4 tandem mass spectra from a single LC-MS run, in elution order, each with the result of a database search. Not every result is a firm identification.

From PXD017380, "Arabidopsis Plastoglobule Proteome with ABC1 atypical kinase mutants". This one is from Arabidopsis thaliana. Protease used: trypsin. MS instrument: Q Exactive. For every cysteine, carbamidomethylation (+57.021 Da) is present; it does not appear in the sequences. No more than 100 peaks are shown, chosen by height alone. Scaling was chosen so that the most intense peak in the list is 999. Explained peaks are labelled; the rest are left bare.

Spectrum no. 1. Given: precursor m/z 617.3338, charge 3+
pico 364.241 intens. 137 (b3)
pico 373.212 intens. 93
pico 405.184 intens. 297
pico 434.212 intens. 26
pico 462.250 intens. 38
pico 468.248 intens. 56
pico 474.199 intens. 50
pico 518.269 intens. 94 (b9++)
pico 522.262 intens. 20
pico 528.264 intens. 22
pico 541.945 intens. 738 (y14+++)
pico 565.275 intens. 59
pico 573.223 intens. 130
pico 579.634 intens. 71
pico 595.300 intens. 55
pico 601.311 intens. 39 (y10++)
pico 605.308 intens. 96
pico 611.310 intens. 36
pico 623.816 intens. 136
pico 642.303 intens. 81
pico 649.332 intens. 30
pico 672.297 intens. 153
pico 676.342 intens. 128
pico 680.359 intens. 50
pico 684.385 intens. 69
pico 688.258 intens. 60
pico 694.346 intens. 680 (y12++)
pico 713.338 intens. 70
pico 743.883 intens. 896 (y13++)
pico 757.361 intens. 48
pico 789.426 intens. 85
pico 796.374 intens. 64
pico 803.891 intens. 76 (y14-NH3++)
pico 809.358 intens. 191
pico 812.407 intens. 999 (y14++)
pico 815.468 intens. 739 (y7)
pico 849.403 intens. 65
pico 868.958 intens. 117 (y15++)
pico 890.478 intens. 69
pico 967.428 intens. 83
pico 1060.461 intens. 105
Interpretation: IIHVGERDDPTTVIER (90%)
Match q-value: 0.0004
Order not shown by the fragments: G5-E6, R7-D9, P10-R16
Apparently also in the isolation window: QYQALGGGANTIAHGYTK, charge 3, m/z 617.31; its peaks: y4 = 468.248, y5 = 605.308, y6 = 676.342, y7 = 789.426, y8 = 890.478

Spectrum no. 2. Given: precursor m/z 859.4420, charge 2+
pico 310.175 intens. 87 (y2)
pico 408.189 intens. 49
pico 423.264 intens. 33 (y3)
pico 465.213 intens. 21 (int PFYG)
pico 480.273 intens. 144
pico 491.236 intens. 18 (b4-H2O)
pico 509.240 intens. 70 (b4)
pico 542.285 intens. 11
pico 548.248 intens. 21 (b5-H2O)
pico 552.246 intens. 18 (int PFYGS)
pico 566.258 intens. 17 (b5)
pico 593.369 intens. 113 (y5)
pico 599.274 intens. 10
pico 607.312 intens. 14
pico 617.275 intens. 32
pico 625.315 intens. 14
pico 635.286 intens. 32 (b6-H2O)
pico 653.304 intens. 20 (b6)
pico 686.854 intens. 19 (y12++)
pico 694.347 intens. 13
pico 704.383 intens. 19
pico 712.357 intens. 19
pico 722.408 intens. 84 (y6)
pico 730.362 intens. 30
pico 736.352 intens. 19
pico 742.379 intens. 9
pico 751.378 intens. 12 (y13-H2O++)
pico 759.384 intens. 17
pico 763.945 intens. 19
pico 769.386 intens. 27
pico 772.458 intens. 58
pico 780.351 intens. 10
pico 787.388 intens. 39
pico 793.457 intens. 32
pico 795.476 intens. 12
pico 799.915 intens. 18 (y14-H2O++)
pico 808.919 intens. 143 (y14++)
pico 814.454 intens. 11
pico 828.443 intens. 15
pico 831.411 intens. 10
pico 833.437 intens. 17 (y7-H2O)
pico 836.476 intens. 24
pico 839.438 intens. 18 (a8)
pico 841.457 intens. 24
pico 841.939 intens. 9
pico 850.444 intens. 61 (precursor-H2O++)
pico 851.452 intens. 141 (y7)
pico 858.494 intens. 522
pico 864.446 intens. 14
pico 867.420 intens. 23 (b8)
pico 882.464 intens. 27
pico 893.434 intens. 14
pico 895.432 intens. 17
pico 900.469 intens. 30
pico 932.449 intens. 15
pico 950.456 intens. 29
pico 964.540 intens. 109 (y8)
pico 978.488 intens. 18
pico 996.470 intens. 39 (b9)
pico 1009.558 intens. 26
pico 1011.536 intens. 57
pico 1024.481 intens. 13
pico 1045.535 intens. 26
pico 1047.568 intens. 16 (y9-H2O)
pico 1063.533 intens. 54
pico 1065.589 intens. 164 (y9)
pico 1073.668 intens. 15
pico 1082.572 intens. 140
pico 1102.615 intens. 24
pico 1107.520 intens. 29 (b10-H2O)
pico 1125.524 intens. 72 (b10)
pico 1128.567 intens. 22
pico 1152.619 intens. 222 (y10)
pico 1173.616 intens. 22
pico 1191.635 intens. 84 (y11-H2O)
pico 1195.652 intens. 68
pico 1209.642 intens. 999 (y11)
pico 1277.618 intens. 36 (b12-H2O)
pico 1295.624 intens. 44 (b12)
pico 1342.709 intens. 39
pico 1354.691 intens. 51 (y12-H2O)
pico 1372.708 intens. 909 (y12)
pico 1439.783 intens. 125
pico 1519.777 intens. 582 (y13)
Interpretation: TPFYGSTLEELGLYK (99%)
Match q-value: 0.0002
Order not shown by the fragments: L11-G12, Y14-K15

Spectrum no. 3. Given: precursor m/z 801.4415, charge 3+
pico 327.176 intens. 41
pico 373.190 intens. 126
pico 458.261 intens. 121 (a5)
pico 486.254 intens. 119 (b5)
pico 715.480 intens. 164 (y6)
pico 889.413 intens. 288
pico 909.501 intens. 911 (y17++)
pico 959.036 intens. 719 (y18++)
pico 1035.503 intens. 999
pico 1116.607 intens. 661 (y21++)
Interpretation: GLSDLVTDTDKASEAAILEVVKK (60%) or anything else (40%)

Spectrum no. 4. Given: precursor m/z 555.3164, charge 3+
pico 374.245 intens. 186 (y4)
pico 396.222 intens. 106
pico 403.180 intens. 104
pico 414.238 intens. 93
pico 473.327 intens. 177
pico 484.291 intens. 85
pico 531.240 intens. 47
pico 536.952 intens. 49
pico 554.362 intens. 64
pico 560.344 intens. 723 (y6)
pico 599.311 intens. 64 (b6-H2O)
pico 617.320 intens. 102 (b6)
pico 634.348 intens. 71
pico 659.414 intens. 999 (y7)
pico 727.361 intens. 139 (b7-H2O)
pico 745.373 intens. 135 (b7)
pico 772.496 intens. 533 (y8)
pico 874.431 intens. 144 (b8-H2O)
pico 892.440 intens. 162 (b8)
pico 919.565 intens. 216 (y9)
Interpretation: TLSSLDQFLVSVGAVK (90%)
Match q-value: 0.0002
Order not shown by the fragments: T1-D6, S11-V12, G13-K16